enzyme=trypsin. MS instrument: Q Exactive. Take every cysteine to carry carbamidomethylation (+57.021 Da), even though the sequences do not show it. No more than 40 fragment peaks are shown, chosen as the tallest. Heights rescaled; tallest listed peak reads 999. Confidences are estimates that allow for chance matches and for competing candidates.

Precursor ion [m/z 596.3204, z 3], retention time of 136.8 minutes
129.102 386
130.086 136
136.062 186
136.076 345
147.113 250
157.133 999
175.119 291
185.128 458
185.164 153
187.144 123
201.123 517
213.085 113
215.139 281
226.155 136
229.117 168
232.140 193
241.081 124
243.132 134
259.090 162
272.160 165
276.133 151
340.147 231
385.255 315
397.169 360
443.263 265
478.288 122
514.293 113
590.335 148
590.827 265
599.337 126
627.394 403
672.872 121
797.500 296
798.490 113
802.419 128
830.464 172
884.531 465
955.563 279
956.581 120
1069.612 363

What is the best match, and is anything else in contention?
ALEEFQNASGLGGKPIR
How sure: 99%
Close rivals: none close

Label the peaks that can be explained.
157.133: a(2)
884.531: y(9)
185.128: b(2)
627.394: y(6)
1069.612: y(11)
385.255: y(3)
797.500: y(8)
175.119: y(1)
215.139: int. LE-CO
955.563: y(10)
590.827: y(12)-NH3²⁺
276.133: int. FQ
590.335: y(12)-H2O²⁺
226.155: int. KP
243.132: int. LE
599.337: y(12)²⁺
478.288: y(10)²⁺
672.872: y(13)²⁺

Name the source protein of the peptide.
tRNA selenocysteine 1-associated protein 1-like (trnau1apl, Q4KM14), residues 156 to 172 (not unique: other genes encoding it, 1).

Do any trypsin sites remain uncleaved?
No missed cleavages.

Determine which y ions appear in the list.
y1, y3, y6, y8, y9, y10, y11, y12 and y13.

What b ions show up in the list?
b2.